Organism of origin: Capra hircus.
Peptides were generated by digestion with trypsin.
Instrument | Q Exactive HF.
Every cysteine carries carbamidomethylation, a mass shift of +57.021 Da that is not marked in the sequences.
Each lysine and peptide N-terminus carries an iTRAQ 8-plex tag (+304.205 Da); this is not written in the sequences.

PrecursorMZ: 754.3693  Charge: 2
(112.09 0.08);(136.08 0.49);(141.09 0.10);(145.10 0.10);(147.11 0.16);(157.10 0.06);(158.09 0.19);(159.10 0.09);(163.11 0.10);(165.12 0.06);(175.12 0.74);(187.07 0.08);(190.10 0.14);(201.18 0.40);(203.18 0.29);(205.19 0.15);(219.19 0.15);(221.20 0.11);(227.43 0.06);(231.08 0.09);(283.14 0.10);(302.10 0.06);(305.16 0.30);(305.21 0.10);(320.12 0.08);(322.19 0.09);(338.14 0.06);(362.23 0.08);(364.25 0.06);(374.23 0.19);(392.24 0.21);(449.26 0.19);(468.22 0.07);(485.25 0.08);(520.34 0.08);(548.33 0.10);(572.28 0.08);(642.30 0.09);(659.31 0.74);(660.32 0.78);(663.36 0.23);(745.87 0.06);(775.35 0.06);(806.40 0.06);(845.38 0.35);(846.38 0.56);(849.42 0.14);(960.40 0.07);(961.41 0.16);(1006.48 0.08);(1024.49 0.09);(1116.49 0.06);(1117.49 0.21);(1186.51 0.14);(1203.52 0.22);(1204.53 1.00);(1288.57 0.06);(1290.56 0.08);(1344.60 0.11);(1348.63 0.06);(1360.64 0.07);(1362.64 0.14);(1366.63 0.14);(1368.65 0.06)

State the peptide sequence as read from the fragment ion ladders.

The precursor's neutral mass is 1506.724 Da, given m/z 754.3693 and charge 2+.

The y-ion series, read from the C-terminus, with a start of 19.018 (water plus a proton):
y1 175.12: +156.10 = R
y2 322.19: +147.07 = F
y3 485.25: +163.06 = Y
y4 572.28: +87.03 = S
y5 659.31: +87.03 = S
y(n) 845.38: +186.07 = perhaps W, or A + D, or E + G (order unknown)
y(n) 960.40: +115.02 = D
y(n) 1116.49: +156.09 = perhaps R, or G + V (order unknown)
Difference between MH+ and the last y ion: 391.24 = S with the terminal +304.21

b series, reading in from the N-terminus, initial value a proton (1.007):
b1 392.24: +391.23 = S with the terminal +304.21
b2 449.26: +57.02 = G
b3 548.33: +99.07 = V
b4 663.36: +115.03 = D
b(n) 849.42: +186.06 = perhaps W, or A + D, or E + G (order unknown)

What the steps support is SGVD[gap 186.06]SSYFR; they leave the rest open.

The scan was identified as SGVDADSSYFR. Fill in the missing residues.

Gap 186.06 -> AD (186.064)
Total: 1506.726 Da calculated, 1506.724 Da from the precursor.

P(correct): 0.99
Annotation:
112.09 imm. R-NH3
136.08 imm. Y
158.09 y1-NH3
175.12 y1
302.10 internal-DAD
305.16 y2-NH3
305.21 whole tag
322.19 y2
364.25 a1
392.24 b1
449.26 b2
468.22 y3-NH3
485.25 y3
520.34 a3
548.33 b3
572.28 y4
659.31 y5
663.36 b4
845.38 y7
849.42 b6
960.40 y8
1116.49 y10